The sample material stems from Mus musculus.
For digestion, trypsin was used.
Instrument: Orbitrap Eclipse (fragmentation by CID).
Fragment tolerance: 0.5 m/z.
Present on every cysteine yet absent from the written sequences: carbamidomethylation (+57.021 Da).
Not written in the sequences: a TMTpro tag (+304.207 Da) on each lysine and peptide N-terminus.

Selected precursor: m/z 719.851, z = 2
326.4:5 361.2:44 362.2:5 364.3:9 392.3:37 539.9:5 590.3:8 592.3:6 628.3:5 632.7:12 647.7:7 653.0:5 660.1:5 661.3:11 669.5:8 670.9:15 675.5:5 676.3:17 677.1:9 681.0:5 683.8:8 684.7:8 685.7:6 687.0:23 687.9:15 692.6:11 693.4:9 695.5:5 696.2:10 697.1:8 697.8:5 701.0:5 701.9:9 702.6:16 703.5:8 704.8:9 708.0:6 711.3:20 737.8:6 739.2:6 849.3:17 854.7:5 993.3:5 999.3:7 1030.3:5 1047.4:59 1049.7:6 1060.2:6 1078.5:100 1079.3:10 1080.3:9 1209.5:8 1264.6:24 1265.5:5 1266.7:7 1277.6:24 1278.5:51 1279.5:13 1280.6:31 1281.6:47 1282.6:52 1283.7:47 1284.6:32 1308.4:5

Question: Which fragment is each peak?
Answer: y3 at 361.2 | y7 at 849.3 | y9 at 1047.4 | b1 at 392.3 | b7 at 1078.5 | b9 at 1264.6 | a1 at 364.3 | y5 or b3 at 590.3 | y3 iso1 at 362.2 | b9 iso1 at 1265.5

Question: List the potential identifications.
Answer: SPTMQNDGER (0.95)

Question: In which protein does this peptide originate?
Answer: Solute carrier organic anion transporter family member 1A4 (Slco1a4, Q9EP96), residues 657 to 666.

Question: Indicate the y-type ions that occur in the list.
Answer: y3, y7 and y9.

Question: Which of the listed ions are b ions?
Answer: b1, b7 and b9.